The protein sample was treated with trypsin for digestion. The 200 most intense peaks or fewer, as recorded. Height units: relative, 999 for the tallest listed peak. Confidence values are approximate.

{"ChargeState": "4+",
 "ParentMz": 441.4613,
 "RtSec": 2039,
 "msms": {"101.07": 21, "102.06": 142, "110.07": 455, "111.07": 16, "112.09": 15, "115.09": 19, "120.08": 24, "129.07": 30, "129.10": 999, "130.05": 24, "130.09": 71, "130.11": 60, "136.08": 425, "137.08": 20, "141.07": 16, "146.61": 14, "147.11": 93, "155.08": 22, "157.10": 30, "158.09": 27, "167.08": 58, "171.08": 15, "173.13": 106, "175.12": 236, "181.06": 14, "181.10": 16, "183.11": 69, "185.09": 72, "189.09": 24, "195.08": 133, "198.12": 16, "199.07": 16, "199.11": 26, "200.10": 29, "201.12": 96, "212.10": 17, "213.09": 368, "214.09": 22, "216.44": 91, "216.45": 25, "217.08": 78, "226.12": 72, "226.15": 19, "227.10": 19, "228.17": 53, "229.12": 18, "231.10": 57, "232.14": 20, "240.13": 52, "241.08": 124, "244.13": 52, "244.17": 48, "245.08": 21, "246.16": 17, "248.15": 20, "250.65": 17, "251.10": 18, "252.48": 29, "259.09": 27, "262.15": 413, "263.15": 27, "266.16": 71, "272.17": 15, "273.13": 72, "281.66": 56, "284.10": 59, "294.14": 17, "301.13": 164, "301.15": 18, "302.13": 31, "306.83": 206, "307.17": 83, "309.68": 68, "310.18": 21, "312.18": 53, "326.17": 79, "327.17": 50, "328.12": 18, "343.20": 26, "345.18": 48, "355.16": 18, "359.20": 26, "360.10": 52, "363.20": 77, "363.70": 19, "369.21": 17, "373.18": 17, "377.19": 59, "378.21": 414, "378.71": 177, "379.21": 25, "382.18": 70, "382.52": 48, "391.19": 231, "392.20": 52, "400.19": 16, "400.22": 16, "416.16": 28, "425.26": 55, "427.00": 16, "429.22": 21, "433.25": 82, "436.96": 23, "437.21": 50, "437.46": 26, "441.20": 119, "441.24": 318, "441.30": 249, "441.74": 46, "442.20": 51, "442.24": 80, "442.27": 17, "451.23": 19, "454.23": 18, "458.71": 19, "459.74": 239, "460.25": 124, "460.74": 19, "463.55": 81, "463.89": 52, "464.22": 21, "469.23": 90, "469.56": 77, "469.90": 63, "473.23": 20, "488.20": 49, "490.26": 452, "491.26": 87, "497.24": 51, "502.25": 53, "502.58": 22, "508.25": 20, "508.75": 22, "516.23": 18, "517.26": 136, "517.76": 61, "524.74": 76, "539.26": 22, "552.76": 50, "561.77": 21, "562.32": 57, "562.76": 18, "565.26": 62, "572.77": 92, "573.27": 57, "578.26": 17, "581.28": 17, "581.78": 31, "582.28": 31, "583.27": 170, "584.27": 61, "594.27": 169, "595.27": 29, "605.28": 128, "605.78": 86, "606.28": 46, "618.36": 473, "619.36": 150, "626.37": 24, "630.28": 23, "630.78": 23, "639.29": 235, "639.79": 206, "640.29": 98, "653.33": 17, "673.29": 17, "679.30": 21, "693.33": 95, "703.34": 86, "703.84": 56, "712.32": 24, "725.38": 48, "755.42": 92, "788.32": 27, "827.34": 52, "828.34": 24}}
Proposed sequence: EEVKDEDYHKVESR - 99%
Formula: C74H115N21O29
Mass error: -0.5 ppm
Matched intensity: 57%
Bond coverage: 12 of 13
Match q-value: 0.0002
Residues whose order the peaks leave open: none
Fragment ions:
a1	102.06
imm. H	110.07
imm. H isotope	111.07
imm. R-NH3	112.09
imm. Y	136.08
imm. Y isotope	137.08
y1-NH3	158.09
y1	175.12
int ES-CO	189.09
int ES-H2O	199.07
int EV-CO	201.12
int ES	217.08
int VK	228.17
int EV	229.12
a2	231.10
b2-H2O	241.08
int KD	244.13
int DE	245.08
y6³⁺	252.48
b2	259.09
y2	262.15
y2 isotope	263.15
int HK	266.16
int YH-CO	273.13
int YH	301.13
b5²⁺	301.15
int YH isotope	302.13
y7³⁺	306.83
y7³⁺ isotope	307.17
y5²⁺	309.68
y5²⁺ isotope	310.18
int VKD	343.20
y8³⁺	345.18
int DED	360.10
y6-H2O²⁺	369.21
y3-H2O	373.18
y6²⁺	378.21
y6²⁺ isotope	378.71
y6²⁺ 2nd isotope	379.21
y3	391.19
y3 isotope	392.20
int DYH	416.16
int YHK	429.22
p-H2O⁴⁺	436.96
y7-NH3²⁺	451.23
y7²⁺	459.74
y7²⁺ isotope	460.25
y7²⁺ 2nd isotope	460.74
y11³⁺	469.23
y11³⁺ isotope	469.56
y11³⁺ 2nd isotope	469.90
y4-NH3	473.23
int KDED	488.20
y4	490.26
y4 isotope	491.26
y12³⁺	502.25
y12³⁺ isotope	502.58
y8-H2O²⁺	508.25
y8-NH3²⁺	508.75
y8²⁺	517.26
y8²⁺ isotope	517.76
y9-H2O²⁺	572.77
y9-H2O²⁺ isotope	573.27
y9²⁺	581.78
y9²⁺ isotope	582.28
b5-H2O	583.27
b5-H2O isotope	584.27
y5	618.36
y5 isotope	619.36
y10-H2O²⁺	630.28
y10-NH3²⁺	630.78
y10²⁺	639.29
y10²⁺ isotope	639.79
y10²⁺ 2nd isotope	640.29
y11²⁺	703.34
y11²⁺ isotope	703.84
b6-H2O	712.32
y6	755.42
b7-H2O	827.34
b7-H2O isotope	828.34